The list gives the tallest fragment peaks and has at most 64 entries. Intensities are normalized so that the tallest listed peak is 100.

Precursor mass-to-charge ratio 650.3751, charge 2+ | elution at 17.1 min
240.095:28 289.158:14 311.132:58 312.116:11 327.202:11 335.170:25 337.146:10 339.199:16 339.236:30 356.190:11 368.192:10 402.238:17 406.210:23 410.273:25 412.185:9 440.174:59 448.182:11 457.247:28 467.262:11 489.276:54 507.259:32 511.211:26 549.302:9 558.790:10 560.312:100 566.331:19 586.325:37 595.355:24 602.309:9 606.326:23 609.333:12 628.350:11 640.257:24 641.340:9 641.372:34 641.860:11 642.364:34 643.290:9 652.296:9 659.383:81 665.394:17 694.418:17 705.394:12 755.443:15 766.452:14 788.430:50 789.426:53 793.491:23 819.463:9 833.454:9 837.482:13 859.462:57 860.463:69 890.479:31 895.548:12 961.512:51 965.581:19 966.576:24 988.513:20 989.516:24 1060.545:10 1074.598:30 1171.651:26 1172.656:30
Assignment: KPIAGQVVTAMGK (confidence 0.99)
Mass error: -1.8 ppm
Intensity explained: 36%
Cleavages seen: 10 of 12
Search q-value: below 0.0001
Protein: Paxillin (Pxn, Q8VI36)
Neutral mass: 1298.736 Da
Residues the ladder does not order: M11-K13
Fragment matches:
y3	335.170
y4	406.210
y5	507.259
y6	606.326
y7	705.394
y8	833.454
y9	890.479
y10	961.512
y11	1074.598
y12	1171.651
y12++	586.325
b3	339.236
b4	410.273
b6	595.355
b7	694.418
b8	793.491
b10	965.581
b7-NH3++	339.199
precursor-H2O++	641.372
precursor-NH3++	641.860
int. QVV	327.202
int. AGQV	356.190
int. PIAGQ	467.262
int. PIAGQV	566.331
y12 M+1	1172.656

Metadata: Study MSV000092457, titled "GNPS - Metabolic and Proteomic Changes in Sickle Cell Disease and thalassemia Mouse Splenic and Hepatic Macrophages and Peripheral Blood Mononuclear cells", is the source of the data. Sample organism: Mus musculus. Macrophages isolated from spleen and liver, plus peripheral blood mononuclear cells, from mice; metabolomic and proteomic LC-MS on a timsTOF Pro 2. Recorded for this sample: material: spleen macrophages; health: beta-thalassemia; genotype: Hbbth3/+ (heterozygous beta1/beta2 globin deletion). Enzymatic digestion was performed using trypsin. The mass spectrometer was timsTOF Pro 2.